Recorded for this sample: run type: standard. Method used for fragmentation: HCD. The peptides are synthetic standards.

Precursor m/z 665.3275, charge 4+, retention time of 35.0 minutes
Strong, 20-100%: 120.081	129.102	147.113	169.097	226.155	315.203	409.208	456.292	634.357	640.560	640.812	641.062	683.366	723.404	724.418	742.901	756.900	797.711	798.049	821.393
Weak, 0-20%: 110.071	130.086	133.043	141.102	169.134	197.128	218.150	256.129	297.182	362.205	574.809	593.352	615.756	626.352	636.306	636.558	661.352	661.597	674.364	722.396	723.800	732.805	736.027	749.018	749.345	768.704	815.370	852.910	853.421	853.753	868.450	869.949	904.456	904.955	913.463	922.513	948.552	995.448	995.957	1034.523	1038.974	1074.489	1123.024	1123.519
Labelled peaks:
| m/z | ion |
|---|---|
| 147.113 | y1 +K |
| 218.150 | y2 +A |
| 315.203 | y3 +P |
| 626.352 | y6 +PVD |
| 723.404 | y7 +P |
| 362.205 | y7++ |
| 948.552 | y9 +PK |
| 768.704 | y20+++ |
| 797.711 | y21+++ +S |
| 821.393 | y22+++ +A |
| 640.560 | y23++++ +P |
| 197.128 | b2 +VP |
| 129.102 | y1-H2O |
| 130.086 | y1-NH3 |
| 169.134 | a2 |
| 256.129 | int(PAS) |
| 409.208 | int(PPVD) |
| 634.357 | int(PKPPVD) |
| 120.081 | F immonium |
| 133.043 | C(cam) immonium |
| 640.812 | y23++++ 13C |
| 641.062 | y23++++ 13C2 |
| 798.049 | y21+++ 13C |
Top hit: VPASPTREEDSC[+57.0215]FSFPKPPVDPAK
Estimated probability: 90%
Alternative assignments: nothing close
Mods: carbamidomethylation on C12 | Formula: C118H180N30O38S | Share of listed intensity explained: 55% | Cleavages seen: 10 of 23
Probably mixed in: RGSQPSTPRLSPTFPESIEHPLAR (4+), giving y4 456.292, y5 593.352, y6 722.396, y8 922.513